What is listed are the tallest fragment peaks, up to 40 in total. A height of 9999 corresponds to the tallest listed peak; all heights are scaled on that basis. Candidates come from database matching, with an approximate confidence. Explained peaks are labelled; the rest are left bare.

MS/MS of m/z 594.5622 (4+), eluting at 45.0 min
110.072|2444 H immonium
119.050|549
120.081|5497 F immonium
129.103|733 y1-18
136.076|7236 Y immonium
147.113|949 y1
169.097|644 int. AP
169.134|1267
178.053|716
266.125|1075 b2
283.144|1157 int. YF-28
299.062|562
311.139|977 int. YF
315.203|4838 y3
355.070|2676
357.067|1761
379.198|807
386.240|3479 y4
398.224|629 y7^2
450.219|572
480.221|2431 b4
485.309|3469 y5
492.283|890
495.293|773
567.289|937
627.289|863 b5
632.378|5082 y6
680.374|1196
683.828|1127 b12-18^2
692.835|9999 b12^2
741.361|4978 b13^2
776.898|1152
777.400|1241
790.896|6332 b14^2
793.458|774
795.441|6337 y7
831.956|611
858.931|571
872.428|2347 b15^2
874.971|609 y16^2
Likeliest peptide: HQDVFSSAQRLDPVYFVAPAK
Confidence: 0.99
Molecular formula: C109H163N29O31 | Precursor error: +5.3 ppm | Share of listed intensity explained: 81% | Protein's organism: Homo sapiens | Neutral mass: 2374.220 Da

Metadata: The sample was sourced from Homo sapiens. Experimental condition: strain: U2OS; material: cells; method: Q Exactive HF; fraction: F5. For digestion, trypsin was used. Fragmentation mode: HCD.